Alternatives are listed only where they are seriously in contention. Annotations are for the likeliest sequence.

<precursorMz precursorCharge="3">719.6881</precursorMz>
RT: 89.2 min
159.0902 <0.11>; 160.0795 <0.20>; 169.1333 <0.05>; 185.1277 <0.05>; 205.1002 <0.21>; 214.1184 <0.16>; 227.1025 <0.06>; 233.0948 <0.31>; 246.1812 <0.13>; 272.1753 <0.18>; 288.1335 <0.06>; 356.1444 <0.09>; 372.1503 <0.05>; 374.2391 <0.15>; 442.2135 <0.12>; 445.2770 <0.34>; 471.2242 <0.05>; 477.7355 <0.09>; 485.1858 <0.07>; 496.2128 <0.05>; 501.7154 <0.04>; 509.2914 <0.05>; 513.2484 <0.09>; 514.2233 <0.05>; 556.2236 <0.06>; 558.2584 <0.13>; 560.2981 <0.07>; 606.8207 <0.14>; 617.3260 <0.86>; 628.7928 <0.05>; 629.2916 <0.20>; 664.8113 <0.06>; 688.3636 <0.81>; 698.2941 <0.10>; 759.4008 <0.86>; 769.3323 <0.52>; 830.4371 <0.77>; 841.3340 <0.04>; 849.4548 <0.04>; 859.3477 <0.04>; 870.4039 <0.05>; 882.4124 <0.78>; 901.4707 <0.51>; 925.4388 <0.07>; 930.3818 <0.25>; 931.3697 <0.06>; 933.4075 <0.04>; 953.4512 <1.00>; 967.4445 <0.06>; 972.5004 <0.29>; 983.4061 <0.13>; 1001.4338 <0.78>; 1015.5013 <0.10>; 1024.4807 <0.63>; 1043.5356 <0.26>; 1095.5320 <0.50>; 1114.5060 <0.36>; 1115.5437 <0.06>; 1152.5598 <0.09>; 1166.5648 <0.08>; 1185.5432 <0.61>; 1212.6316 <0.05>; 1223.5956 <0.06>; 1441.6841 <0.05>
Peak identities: 185.1277 internal-AL, 205.1002 a2, 214.1184 internal-AAA, 227.1025 internal-PE, 233.0948 b2, 246.1812 y2, 356.1444 internal-PEE, 374.2391 y4, 445.2770 y5, 485.1858 internal-PEEE, 556.2236 internal-PEEEA, 560.2981 y6, 617.3260 y7, 688.3636 y8, 759.4008 y9, 830.4371 y10, 841.3340 b8-18, 859.3477 b8, 901.4707 y11, 930.3818 b9, 972.5004 y12, 983.4061 b10-18, 1001.4338 b10, 1043.5356 y13, 1114.5060 b11, 1185.5432 b12
Peptide: MTPEEEAAAALAAAAAAGDAGAVK - 0.99
Modifications: none
Precursor mass error: +0.2 ppm
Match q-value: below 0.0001
Protein: Ribosomal protein bL31m N-terminal domain-containing protein (SMACR_04448, A0A8S8ZZF2)
Location: 124-147
Species: Sordaria macrospora

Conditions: Derived from Sordaria macrospora. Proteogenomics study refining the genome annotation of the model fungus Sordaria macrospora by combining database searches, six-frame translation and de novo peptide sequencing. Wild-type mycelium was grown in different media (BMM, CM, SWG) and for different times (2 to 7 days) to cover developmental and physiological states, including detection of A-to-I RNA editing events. The protease here was trypsin.